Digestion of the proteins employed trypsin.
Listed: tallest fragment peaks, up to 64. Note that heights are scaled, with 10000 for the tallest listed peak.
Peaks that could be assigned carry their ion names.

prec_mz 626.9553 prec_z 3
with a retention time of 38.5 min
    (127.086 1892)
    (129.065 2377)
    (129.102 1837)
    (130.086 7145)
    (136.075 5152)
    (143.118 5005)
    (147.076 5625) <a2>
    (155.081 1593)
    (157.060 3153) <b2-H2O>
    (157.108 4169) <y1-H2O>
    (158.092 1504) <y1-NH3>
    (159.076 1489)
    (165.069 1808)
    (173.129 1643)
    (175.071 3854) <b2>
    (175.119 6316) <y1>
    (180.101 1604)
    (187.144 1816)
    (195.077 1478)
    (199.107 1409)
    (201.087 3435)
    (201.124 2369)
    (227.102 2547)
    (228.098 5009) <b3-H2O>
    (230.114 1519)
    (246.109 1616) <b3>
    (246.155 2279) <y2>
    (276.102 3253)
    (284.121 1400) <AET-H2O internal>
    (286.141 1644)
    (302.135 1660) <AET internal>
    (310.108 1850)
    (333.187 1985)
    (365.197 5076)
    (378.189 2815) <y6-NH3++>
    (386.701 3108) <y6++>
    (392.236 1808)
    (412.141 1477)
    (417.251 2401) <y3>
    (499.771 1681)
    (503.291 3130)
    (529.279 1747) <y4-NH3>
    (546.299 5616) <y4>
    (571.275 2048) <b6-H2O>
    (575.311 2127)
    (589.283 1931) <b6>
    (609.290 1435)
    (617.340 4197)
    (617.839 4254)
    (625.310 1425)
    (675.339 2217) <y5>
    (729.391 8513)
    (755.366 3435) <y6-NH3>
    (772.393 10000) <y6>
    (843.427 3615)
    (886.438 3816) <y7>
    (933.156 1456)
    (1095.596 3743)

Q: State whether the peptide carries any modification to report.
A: Yes, the peptide is modified: oxidation on M7 and carbamylation on K14.

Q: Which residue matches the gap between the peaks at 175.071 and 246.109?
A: The gap amounts to 71.038; the matching residue is alanine (A) at residue mass 71.037.

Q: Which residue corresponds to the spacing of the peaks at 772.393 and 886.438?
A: Spacing 114.045 -> asparagine (N), residue mass 114.043.

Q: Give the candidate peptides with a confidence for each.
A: SSAETLM[+15.9949]QENPEEK[+43.0058]AR (confidence 90%)